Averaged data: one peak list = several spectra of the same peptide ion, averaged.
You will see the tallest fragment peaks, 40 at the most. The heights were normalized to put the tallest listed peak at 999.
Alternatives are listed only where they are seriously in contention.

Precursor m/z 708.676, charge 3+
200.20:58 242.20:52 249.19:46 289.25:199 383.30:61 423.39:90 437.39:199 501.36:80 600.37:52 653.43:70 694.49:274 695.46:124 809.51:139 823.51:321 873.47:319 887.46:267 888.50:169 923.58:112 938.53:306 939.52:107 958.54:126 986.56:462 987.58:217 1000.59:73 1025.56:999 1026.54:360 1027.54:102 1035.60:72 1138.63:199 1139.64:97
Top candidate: VPFM(+15.99)HGMGLISDELYEAAK (confidence 0.60); alternatively VPFMHGM(+15.99)GLISDELYEAAK (confidence 0.30)
Assigned peaks, assuming the first:
200.20 → y2-18
289.25 → y3
437.39 → b8^2
600.37 → a5
694.49 → y6
695.46 → y6 isotope
823.51 → y7
873.47 → b8
938.53 → y8
939.52 → y8 isotope
958.54 → a9
986.56 → b9
987.58 → b9 isotope
1025.56 → y9
1026.54 → y9 isotope
1138.63 → y10
1139.64 → y10 isotope

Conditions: This one is from Zea mays. Note that fragmentation was by HCD. Expect fragment mass errors of up to 0.5 m/z.